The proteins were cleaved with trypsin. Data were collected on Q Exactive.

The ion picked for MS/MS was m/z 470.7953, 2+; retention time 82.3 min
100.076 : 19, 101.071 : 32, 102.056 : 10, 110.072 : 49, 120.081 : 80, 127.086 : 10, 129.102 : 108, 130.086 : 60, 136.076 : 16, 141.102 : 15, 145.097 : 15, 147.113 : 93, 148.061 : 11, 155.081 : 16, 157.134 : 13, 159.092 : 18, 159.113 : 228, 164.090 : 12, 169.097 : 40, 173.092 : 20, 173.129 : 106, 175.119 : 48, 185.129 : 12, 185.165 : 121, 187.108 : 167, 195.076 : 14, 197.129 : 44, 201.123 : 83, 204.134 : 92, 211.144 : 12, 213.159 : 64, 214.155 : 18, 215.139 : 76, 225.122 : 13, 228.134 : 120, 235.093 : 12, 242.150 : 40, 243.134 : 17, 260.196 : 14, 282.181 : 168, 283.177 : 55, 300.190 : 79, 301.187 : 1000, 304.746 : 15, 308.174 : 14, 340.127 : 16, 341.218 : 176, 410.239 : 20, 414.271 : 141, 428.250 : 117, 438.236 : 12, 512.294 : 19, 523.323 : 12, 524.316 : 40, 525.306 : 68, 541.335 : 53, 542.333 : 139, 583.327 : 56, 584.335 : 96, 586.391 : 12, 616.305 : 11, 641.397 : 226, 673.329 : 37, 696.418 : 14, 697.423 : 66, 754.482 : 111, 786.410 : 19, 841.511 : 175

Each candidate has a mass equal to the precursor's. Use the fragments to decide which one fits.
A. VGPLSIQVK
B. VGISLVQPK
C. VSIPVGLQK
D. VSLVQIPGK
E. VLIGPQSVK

Candidate D, VSLVQIPGK. Matched b and y ions per candidate: 2 for A, 3 for B, 6 for C, 10 for D and 4 for E.

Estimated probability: 99%
Ions assigned: 147.113 -> y1 | 204.134 -> y2 | 301.187 -> y3 | 414.271 -> y4 | 542.333 -> y5 | 641.397 -> y6 | 754.482 -> y7 | 841.511 -> y8 | 187.108 -> b2 | 300.190 -> b3 | 129.102 -> y1-H2O | 130.086 -> y1-NH3 | 283.177 -> y3-H2O | 525.306 -> y5-NH3 | 169.097 -> b2-H2O | 282.181 -> b3-H2O | 159.113 -> a2 | 127.086 -> int(PG-CO) | 155.081 -> int(PG) | 173.129 -> int(SL-CO) | 185.165 -> int(LV-CO) | 201.123 -> int(SL) | 211.144 -> int(IP) | 213.159 -> int(LV) | 214.155 -> int(QI-CO) | 228.134 -> int(VQ) | 242.150 -> int(QI) | 341.218 -> int(LVQ) | 428.250 -> int(SLVQ) | 101.071 -> immonium Q